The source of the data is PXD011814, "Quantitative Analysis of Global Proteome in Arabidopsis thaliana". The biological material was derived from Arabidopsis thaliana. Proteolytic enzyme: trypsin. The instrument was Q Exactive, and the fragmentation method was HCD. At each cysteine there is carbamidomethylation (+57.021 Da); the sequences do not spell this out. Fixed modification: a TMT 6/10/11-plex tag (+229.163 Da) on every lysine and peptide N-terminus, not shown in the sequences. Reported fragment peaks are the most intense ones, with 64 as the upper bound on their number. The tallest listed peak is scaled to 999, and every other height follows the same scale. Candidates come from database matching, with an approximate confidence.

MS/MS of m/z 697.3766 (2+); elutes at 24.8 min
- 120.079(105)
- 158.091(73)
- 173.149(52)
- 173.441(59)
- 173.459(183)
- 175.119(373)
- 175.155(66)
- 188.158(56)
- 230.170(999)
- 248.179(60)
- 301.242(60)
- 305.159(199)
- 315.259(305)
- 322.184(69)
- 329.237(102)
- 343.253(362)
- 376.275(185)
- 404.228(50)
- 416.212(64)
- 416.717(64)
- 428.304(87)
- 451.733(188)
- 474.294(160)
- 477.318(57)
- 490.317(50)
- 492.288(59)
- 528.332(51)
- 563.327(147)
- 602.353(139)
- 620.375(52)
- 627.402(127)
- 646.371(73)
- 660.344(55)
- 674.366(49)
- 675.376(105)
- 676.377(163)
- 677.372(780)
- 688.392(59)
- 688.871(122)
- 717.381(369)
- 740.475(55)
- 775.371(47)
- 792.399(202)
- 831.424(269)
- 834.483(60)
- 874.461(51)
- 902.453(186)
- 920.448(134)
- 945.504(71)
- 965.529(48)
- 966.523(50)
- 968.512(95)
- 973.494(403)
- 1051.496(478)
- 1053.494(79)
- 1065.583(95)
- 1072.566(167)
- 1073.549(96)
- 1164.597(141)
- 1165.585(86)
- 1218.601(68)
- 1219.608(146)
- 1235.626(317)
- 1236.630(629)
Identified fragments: 175.119 is y1; 322.184 is y2; 492.288 is y4; 563.327 is y5; 677.372 is y6; 792.399 is y7; 920.448 is y8; 1051.496 is y9; 343.253 is b1; 474.294 is b2; 602.353 is b3; 717.381 is b4; 831.424 is b5; 902.453 is b6; 973.494 is b7; 1072.566 is b8; 158.091 is y1-17; 305.159 is y2-17; 404.228 is y3-17; 660.344 is y6-17; 775.371 is y7-17; 315.259 is a1; 874.461 is a6; 945.504 is a7; 688.871 is precursor-17(2+); 120.079 is F immonium; 230.170 is whole tag
Sequence: IMQN(deam)NAAVFR, probability 0.99
Elemental formula: C58[13C]4H101N16[15N]O17S | Calculated mass: 1392.7387 Da | Error: -0.0 ppm | Cleavages seen: 9 of 9 | From protein: Succinate dehydrogenase [ubiquinone] flavoprotein subunit 1, mitochondrial (SDH1-1, O82663) | Position in protein: 508-517 | Organism: Arabidopsis thaliana | Residues the ladder does not order: none